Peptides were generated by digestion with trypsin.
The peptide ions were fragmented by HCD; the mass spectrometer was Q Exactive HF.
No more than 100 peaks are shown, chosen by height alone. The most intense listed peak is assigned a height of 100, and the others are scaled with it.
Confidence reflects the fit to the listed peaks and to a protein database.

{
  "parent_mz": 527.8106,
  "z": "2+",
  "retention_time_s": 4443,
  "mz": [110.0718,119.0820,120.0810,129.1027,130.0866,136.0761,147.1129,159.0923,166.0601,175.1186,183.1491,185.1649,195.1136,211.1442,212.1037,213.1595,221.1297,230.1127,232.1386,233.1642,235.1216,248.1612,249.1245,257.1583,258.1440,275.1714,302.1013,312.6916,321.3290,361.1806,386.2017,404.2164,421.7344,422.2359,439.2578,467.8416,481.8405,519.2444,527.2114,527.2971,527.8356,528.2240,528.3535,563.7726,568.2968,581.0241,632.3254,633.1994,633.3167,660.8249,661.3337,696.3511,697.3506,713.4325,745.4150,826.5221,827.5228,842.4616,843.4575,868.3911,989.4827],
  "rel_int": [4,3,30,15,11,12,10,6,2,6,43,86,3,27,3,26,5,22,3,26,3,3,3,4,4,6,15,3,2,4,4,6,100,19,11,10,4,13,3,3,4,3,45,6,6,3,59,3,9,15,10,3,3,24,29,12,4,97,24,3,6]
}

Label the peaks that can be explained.
147.1129 y1 +K, 275.1714 y2 +Q, 404.2164 y3 +E, 519.2444 y4 +D, 632.3254 y5 +L, 745.4150 y6 +L, 842.4616 y7 +P, 421.7344 y7++, 213.1595 b2 +VI, 129.1027 y1-H2O, 130.0866 y1-NH3, 258.1440 y2-NH3, 386.2017 y3-H2O, 185.1649 a2, 183.1491 internal IP-CO, 211.1442 internal IP, 439.2578 internal PLLD, 568.2968 internal PLLDE, 422.2359 y7++ M+1, 843.4575 y7 M+1

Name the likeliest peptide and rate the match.
VIPLLDEQK, probability 0.99

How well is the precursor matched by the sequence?
Error -0.3 ppm vs. calculated m/z 527.8108.

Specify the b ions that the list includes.
b2.

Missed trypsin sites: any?
None.